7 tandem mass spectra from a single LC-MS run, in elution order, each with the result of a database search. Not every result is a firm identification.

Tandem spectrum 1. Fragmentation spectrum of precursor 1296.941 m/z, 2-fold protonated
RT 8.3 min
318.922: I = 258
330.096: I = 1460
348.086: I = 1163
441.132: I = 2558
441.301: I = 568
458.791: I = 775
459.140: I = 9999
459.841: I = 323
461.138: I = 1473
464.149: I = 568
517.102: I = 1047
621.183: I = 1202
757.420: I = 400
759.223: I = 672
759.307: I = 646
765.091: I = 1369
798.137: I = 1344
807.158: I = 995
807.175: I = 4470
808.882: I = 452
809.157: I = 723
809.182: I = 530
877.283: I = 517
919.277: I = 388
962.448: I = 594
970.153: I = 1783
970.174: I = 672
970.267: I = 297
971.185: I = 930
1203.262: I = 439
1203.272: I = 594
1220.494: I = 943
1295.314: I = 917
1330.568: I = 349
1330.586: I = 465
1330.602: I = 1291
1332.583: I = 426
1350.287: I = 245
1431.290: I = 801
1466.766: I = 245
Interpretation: unknown

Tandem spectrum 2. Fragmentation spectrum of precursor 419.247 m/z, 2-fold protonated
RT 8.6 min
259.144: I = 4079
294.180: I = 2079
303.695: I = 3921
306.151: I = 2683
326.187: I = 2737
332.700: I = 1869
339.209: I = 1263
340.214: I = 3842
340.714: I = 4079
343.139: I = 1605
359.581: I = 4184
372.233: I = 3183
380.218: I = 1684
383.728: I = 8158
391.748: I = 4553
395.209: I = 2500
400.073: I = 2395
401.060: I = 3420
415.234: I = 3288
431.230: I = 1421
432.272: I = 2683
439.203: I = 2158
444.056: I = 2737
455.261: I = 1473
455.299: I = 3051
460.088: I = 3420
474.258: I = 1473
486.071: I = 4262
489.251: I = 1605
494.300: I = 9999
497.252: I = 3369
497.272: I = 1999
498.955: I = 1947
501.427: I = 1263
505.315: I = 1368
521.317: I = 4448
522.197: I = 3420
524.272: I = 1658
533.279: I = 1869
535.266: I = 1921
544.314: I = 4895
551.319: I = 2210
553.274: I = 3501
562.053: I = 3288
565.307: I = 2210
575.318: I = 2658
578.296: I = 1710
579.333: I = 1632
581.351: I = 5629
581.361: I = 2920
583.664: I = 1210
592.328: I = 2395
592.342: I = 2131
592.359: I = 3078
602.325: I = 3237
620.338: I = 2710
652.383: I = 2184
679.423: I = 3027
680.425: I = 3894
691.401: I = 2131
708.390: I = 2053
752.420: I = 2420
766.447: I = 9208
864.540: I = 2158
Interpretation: ASGKSLFK
Confidence in the match: more likely than not, 80%
Alternative assignments: something unlisted - less likely, 20%
Fragment assignments:
294.18	y2 +FK
494.30	y4 +SL
679.42	y6 +GK
340.21	y6²⁺
766.45	y7 +S
383.73	y7²⁺
431.23	b5
544.31	b6 +L
326.19	b4-H2O

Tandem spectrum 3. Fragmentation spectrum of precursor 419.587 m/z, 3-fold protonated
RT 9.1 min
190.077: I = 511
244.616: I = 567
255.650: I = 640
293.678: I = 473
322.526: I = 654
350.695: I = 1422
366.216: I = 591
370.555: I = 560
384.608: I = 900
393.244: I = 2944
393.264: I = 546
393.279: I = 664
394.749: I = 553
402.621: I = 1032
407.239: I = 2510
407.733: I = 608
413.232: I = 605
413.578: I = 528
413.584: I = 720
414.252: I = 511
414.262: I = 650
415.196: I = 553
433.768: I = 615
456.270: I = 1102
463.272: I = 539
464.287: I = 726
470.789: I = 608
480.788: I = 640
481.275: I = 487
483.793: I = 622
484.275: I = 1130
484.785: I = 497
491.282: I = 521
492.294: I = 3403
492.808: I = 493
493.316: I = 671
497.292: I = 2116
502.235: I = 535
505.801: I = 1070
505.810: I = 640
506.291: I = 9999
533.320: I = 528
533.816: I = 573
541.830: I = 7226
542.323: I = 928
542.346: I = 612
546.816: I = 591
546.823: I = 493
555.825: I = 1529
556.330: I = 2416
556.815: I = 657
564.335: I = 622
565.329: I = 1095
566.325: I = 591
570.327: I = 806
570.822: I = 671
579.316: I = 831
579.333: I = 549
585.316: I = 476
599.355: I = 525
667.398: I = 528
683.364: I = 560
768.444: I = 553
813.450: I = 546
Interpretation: RSRVSNLPTVK
Confidence in the match: highly likely, 85%
Alternative assignments: something unlisted - less likely, 15%
Residues the ladder does not order: R1-S5, P8-T9
Fragment assignments:
293.68	b5²⁺
350.70	b6²⁺ +N
407.24	b7²⁺ +L
506.29	b9²⁺ +PT
555.83	b10²⁺ +V
683.36	b6-NH3
497.29	b9-H2O²⁺
546.82	b10-H2O²⁺
413.58	precursor-H2O³⁺

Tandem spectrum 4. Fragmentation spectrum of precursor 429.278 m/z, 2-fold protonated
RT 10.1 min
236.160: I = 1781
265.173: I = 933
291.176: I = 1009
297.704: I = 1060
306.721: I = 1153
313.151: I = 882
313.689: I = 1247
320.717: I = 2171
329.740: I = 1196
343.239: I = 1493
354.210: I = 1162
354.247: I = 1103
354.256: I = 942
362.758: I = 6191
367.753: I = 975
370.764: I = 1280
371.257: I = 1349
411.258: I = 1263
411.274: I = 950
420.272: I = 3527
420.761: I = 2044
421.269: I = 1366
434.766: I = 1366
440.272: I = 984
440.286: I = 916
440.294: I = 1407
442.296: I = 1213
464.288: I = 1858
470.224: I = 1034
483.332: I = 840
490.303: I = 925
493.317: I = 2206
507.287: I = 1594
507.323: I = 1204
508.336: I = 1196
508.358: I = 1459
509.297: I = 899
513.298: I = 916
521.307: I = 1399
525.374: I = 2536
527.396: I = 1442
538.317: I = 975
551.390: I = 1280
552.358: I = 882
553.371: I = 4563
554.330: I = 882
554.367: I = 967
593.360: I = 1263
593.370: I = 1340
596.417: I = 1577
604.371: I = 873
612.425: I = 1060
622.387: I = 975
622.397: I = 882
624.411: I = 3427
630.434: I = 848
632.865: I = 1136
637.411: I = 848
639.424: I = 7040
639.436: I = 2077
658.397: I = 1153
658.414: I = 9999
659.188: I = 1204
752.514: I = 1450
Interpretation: KAVLLNLS
Confidence in the match: about even, 55%
Alternative assignments: something unlisted - about even, 45%
Fragment assignments:
658.41	y6
525.37	b5
639.42	b6 +N
752.51	b7 +L
508.36	b5-NH3
622.39	b6-NH3
367.75	b7-H2O²⁺
420.27	precursor-H2O²⁺
420.76	precursor-NH3²⁺
440.29	int VLLN

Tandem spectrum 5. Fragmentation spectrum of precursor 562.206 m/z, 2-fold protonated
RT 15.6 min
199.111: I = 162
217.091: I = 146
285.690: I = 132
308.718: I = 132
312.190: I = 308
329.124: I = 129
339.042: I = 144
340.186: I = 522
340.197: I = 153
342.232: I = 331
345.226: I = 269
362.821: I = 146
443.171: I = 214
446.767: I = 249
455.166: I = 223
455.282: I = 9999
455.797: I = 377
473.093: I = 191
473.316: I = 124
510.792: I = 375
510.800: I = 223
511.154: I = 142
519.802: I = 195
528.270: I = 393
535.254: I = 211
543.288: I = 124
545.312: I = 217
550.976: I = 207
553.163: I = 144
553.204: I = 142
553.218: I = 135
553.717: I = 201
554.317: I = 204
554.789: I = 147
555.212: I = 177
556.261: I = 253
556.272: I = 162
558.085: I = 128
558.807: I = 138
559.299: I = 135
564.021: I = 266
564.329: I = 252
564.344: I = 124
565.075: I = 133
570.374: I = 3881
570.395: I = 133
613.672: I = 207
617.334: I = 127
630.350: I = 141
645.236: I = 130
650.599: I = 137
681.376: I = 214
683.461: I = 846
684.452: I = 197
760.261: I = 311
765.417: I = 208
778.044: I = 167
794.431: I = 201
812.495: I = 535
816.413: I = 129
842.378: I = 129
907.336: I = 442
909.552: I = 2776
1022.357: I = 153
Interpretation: not identified

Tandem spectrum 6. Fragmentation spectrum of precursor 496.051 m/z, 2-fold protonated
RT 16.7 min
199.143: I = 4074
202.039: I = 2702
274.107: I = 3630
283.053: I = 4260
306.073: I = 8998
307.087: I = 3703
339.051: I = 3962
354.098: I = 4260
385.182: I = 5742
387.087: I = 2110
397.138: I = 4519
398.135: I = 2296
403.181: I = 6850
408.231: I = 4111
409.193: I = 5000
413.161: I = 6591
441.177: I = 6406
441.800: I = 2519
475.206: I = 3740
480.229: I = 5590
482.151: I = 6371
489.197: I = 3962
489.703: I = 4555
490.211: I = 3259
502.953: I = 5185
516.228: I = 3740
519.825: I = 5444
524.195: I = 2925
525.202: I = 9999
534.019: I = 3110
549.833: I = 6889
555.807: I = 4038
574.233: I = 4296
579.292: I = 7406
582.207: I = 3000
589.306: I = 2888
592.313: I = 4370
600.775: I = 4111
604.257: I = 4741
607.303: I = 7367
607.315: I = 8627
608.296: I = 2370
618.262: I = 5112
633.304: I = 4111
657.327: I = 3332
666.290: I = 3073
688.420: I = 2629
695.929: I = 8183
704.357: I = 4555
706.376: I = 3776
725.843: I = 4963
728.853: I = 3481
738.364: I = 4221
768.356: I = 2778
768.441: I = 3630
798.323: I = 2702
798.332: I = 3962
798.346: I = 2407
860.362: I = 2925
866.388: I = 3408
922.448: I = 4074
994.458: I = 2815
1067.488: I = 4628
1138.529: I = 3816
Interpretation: not identified

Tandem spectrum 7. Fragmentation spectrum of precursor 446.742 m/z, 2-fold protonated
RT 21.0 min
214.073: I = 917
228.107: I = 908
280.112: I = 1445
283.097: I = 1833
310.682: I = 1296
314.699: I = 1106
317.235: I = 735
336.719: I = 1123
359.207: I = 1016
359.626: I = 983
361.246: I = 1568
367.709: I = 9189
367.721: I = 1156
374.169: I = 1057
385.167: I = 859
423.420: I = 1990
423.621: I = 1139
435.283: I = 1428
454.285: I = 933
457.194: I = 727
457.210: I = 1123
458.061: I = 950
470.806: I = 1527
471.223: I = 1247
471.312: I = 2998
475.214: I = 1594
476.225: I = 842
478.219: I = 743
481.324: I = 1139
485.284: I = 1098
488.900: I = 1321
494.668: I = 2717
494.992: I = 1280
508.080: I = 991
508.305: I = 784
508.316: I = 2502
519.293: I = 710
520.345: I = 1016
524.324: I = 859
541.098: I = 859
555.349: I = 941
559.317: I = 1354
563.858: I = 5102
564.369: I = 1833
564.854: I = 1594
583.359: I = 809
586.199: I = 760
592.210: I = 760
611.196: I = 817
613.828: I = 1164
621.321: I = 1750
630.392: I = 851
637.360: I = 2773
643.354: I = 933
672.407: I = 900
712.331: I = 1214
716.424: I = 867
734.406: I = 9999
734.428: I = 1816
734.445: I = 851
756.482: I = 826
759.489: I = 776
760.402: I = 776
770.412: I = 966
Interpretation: ASPEFTKL
Confidence in the match: highly likely, 85%
Alternative assignments: something unlisted - less likely, 15%
Residues the ladder does not order: A1-S2, T6-L8
Fragment assignments:
361.25	y3 +TKL
508.32	y4 +F
637.36	y5 +E
734.41	y6 +P
367.71	y6²⁺
385.17	b4
374.17	int PEF

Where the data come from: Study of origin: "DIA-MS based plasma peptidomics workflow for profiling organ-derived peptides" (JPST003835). Biological source: Mus musculus. Sample conditions: material: liver; extract: endogenous peptide extract. The peptides were measured without protease digestion. Mass spectrometer: timsTOF HT.